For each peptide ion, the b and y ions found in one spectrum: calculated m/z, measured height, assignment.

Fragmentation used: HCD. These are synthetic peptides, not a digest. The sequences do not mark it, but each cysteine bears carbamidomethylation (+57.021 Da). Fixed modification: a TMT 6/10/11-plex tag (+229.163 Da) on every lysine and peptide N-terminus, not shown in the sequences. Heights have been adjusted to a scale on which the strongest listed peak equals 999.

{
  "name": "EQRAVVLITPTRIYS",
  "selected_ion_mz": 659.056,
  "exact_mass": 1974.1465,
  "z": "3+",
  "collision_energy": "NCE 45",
  "msms": {"106.050": [20, "y_1"],"269.113": [120, "y_2"],"320.177": [150, "y_5^2+"],"322.190": [629, "b_3^2+"],"357.708": [220, "b_4^2+"],"359.213": [450, "b_1"],"368.703": [30, "y_6^2+"],"407.243": [480, "b_5^2+"],"456.777": [669, "b_6^2+"],"487.271": [220, "b_2"],"513.319": [999, "b_7^2+"],"538.298": [60, "y_4"],"569.861": [519, "b_8^2+"],"620.385": [330, "b_9^2+"],"643.372": [40, "b_3"],"714.410": [70, "b_4"],"736.399": [450, "y_6"],"808.978": [70, "y_14^2+"],"813.478": [110, "b_5"],"837.446": [250, "y_7"],"912.546": [170, "b_6"],"950.531": [210, "y_8"],"1025.630": [130, "b_7"],"1063.615": [200, "y_9"],"1138.715": [40, "b_8"],"1162.683": [70, "y_10"],"1239.762": [30, "b_9"],"1261.751": [40, "y_11"],"1332.789": [50, "y_12"]}
}

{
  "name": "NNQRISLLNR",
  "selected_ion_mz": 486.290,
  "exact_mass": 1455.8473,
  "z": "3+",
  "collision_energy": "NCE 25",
  "msms": {"175.119": [676, "y_1"],"289.162": [118, "y_2"],"371.712": [529, "b_4^2+"],"402.246": [191, "y_3"],"428.254": [118, "b_5^2+"],"436.277": [73, "y_7^2+"],"458.256": [191, "b_2"],"471.770": [235, "b_6^2+"],"500.307": [103, "y_8^2+"],"528.312": [485, "b_7^2+"],"584.854": [485, "b_8^2+"],"586.315": [118, "b_3"],"602.362": [588, "y_5"],"641.875": [999, "b_9^2+"],"715.446": [397, "y_6"]}
}

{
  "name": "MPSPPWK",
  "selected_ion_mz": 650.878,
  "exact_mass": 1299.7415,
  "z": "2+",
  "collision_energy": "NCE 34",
  "msms": {"361.211": [999, "b_1"],"376.276": [130, "y_1"],"378.734": [330, "y_4^2+"],"458.263": [30, "b_2"],"470.776": [30, "y_6^2+"],"545.295": [200, "b_3"],"562.355": [40, "y_2"],"659.408": [140, "y_3"],"756.461": [589, "y_4"],"843.493": [80, "y_5"],"925.480": [20, "b_6"],"940.545": [589, "y_6"]}
}

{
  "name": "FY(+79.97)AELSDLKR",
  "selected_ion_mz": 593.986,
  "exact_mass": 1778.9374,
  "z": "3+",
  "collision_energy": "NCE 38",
  "msms": {"175.119": [440, "y_1"],"266.692": [50, "y_2^2+"],"323.234": [999, "y_3^2+"],"377.239": [130, "b_1"],"380.748": [110, "y_4^2+"],"424.264": [150, "y_5^2+"],"480.806": [370, "y_6^2+"],"532.377": [20, "y_2"],"545.327": [40, "y_7^2+"],"580.845": [40, "y_8^2+"],"620.268": [110, "b_2"],"645.461": [70, "y_3"],"691.305": [180, "b_3"],"702.360": [60, "y_9^2+"],"803.420": [250, "b_9^2+"],"820.348": [390, "b_4"],"847.520": [30, "y_5"],"933.432": [70, "b_5"],"960.604": [30, "y_6"],"1135.491": [130, "b_7"]}
}